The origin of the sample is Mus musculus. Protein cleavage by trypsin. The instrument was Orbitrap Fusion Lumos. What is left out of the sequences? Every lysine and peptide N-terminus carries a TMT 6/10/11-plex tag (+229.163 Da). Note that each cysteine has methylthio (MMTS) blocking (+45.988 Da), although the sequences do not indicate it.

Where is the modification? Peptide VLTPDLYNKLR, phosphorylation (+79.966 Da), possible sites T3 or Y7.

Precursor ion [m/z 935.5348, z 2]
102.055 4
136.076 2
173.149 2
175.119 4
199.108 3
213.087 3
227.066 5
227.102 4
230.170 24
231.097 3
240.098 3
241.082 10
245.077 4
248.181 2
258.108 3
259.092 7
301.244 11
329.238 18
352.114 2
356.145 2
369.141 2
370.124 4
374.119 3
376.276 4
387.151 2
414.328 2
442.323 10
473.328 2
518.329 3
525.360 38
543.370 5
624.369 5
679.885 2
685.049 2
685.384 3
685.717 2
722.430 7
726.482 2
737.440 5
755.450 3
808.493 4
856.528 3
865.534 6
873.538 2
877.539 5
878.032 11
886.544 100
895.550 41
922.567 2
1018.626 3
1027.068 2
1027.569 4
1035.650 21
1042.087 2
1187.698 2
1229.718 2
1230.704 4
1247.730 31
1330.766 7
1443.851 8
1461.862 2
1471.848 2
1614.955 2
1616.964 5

The modification must be on T3, not on Y7, to fit y8 2+ at 624.369, y6 at 1035.650 and y8 at 1247.730. T3 carries the modification: VLT[Phospho]PDLYNKLR.

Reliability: confident
Ions assigned:
175.119 y1 +R
922.567 y5
1035.650 y6 +L
518.329 y6 2+
1247.730 y8 +PD
624.369 y8 2+
329.238 b1 +V
442.323 b2 +L
1018.626 y6-NH3
1229.718 y8-H2O
1230.704 y8-NH3
1330.766 y9-H3PO4
1443.851 y10-H3PO4
722.430 y10-H3PO4 2+
525.360 b3-H3PO4
737.440 b5-H3PO4
301.244 a1
414.328 a2
886.544 p-H3PO4 2+
213.087 int(PD)
136.076 imm(Y)
230.170 cleaved tag